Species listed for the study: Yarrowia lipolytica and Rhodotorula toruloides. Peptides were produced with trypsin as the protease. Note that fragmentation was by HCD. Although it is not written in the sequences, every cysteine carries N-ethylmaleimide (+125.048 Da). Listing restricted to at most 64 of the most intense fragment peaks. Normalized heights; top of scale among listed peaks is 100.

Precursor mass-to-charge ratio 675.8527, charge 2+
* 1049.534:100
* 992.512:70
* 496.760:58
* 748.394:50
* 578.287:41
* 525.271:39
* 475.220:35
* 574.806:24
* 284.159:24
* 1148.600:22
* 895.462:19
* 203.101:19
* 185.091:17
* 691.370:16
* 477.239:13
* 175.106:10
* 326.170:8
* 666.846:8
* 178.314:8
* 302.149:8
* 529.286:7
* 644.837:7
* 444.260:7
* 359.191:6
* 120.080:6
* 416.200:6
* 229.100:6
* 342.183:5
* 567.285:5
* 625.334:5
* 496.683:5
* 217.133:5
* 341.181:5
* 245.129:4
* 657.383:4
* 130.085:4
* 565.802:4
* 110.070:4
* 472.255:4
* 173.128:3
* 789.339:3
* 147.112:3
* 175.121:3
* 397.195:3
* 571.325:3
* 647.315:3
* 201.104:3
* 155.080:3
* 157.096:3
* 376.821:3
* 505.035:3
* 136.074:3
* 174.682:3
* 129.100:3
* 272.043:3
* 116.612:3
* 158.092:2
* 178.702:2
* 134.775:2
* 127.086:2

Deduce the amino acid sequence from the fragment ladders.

A precursor at m/z 675.8527 with charge 2+ means a neutral mass of 1349.691 Da.

With water plus a proton (19.018) as the starting point, the y ladder from the C-terminus reads:
y1 175.121: +156.103 = R
y? 477.239: +302.118 = a gap (residues unknown)
y? 578.287: +101.048 = T
y? 691.370: +113.083 = L/I
y? 748.394: +57.024 = G
y? 895.462: +147.068 = F
y? 992.512: +97.050 = P
y? 1049.534: +57.022 = G
y? 1148.600: +99.066 = V
MH+ exceeds the last y ion by 202.10, corresponding to tentatively T + T

b ladder, starting at 1.007 for a proton, read from the N-terminus:
b2 203.101: +202.094 = a gap that fits A + M, or T + T (order open)
b? 359.191: +156.090 = a gap that fits R, or G + V (order open)

So far the sequence reads [gap 202.094]VGPFGLT[gap 302.118]R, with masses in place of the unread parts. Leu and Ile weigh the same, so both are written L.

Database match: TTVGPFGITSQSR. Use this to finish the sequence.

202.094 Da is TT, whose residues add up to 202.095.
302.118 Da is SQS, whose residues add up to 302.123.
Calculated mass 1349.694 Da; observed 1349.691 Da.

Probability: 99%
Assignments:
120.080 → immonium F
127.086 → internal GP-CO
129.100 → internal VG-CO
155.080 → internal GP
157.096 → internal VG
158.092 → y1-NH3
175.106 → a2
175.121 → y1
185.091 → b2-H2O
203.101 → b2
217.133 → internal PF-CO
245.129 → internal PF
284.159 → b3-H2O
302.149 → internal GPF
341.181 → b4-H2O
359.191 → b4
477.239 → y4
496.760 → y9^2
525.271 → y10^2
565.802 → y11-H2O^2
574.806 → y11^2
578.287 → y5
625.334 → y12^2
666.846 → parent-H2O^2
691.370 → y6
748.394 → y7
895.462 → y8
992.512 → y9
1049.534 → y10
1148.600 → y11